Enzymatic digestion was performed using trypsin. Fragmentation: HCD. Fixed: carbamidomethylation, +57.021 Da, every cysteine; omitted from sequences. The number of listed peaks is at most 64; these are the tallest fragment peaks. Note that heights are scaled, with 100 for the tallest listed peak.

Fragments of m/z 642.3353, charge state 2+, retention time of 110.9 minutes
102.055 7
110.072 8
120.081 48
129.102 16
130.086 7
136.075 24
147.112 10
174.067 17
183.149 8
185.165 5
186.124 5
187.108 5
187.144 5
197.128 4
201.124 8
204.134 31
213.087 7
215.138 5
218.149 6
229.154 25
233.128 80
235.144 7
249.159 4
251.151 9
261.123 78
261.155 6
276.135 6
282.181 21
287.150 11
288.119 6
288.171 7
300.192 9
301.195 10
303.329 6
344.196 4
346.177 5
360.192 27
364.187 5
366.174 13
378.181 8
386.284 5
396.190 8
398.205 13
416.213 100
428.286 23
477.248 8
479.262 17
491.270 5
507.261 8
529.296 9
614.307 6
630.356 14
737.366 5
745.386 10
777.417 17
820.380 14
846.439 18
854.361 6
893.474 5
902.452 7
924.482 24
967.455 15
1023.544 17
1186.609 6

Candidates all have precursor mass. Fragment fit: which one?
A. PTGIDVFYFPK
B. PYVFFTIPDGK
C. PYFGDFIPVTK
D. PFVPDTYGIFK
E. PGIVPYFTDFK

B = PYVFFTIPDGK. Matches among the b and y ions: 2 for A, 11 for B, 4 for C, 4 for D and 3 for E.

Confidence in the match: firm, 99%
Peak labels: imm(F) at 120.081; y1-H2O at 129.102; y1-NH3 at 130.086; imm(Y) at 136.075; y1 at 147.112; y2-H2O at 186.124; y2-NH3 at 187.108; int(TI-CO) at 187.144; int(TI-H2O) at 197.128; y2 at 204.134; int(PD) at 213.087; int(TI) at 215.138; a2 at 233.128; b2 at 261.123; b3 at 360.192; int(FFT-H2O) at 378.181; int(FFT) at 396.190; y4-H2O at 398.205; y4 at 416.213; a4 at 479.262; b4 at 507.261; y5 at 529.296; b6-H2O at 737.366; y7 at 777.417; y8 at 924.482; y9 at 1023.544; y10 at 1186.609